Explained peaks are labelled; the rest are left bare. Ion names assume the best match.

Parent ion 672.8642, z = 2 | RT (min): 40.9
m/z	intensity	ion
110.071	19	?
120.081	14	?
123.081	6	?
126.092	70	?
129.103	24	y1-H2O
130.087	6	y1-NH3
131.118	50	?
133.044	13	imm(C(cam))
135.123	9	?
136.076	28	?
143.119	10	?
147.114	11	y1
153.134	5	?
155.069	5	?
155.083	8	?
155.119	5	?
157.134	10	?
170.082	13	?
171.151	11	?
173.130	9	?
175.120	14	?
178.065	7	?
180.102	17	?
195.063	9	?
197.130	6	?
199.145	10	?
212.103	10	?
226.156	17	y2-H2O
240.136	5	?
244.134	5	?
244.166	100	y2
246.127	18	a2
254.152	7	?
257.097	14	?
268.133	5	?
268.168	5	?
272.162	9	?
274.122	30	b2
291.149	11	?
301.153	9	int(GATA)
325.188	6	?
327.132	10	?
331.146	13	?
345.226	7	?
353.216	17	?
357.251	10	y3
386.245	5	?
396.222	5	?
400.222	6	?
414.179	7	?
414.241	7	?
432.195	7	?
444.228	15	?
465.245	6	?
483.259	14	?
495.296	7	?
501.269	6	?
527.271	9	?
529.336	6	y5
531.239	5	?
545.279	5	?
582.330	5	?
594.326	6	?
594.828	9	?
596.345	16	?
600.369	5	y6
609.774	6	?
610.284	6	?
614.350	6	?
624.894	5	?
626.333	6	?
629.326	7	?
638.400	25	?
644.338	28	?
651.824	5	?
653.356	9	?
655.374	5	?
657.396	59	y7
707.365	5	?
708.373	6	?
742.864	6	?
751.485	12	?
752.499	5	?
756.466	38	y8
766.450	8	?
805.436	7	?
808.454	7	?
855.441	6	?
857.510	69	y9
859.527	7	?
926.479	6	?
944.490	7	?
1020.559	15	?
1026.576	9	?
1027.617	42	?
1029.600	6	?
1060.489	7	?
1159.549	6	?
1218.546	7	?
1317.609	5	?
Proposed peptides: {"LC[Carbamidomethyl]K[Malonyl]TVGATALPK": "99%"}
Mods: carbamidomethylation on C2 and malonylation on K3; Formula: C58H101N15O19S; Theoretical neutral mass: 1343.7119 Da; Precursor mass error: +1.5 ppm; Share of listed intensity explained: 32%; Cleavages seen: 9 of 11; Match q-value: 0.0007

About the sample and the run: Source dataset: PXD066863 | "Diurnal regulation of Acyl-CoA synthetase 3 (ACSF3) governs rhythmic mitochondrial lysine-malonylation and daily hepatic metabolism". Sample source (organism): Mus musculus. Sample details: material: liver; genotype: Acsf3 knockdown (sh-Acsf3); time: 21 hour; extract: anti-malonyl-lysine antibody enrichment; spike-in: heavy SILAC liver reference mix. The digesting enzyme was trypsin. The measurements used Orbitrap Exploris 480 as the mass spectrometer and HCD for fragmentation.